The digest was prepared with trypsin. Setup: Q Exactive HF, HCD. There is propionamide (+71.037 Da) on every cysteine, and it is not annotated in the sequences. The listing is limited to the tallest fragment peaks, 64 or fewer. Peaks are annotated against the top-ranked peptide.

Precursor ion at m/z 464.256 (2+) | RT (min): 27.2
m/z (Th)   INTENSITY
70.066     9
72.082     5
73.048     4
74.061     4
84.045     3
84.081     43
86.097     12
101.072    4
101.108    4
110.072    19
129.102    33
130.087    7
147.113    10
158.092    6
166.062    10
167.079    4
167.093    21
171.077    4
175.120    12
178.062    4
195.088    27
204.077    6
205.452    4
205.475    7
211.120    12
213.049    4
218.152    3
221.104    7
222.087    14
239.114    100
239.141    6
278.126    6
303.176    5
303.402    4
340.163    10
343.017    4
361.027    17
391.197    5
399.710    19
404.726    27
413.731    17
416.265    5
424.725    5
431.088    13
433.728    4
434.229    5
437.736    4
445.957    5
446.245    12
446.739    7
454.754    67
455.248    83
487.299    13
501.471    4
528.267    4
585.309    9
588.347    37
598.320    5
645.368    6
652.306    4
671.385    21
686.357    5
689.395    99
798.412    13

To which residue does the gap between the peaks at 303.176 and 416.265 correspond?
Observed 113.089, residue mass 113.084, matched to leucine or isoleucine (L/I).

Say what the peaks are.
  175.12 y1
  303.18 y3
  416.27 y4
  487.30 y5
  588.35 y6
  689.40 y7
  413.73 y8 2+
  239.11 b2
  340.16 b3
  158.09 y1-NH3
  671.39 y7-H2O
  404.73 y8-H2O 2+
  74.06 a1
  211.12 a2
  455.25 prec-H2O 2+
  86.10 immonium L/I
  110.07 immonium H

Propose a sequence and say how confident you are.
{"THTTALAGR": "near certain"}

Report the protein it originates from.
Serine/arginine repetitive matrix protein 2 (SRRM2, Q9UQ35), residues 286 to 294.

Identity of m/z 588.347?
Peak m/z 588.347 -> y6: the last 6 residues (TALAGR), charge 1+.

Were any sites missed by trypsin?
It has none.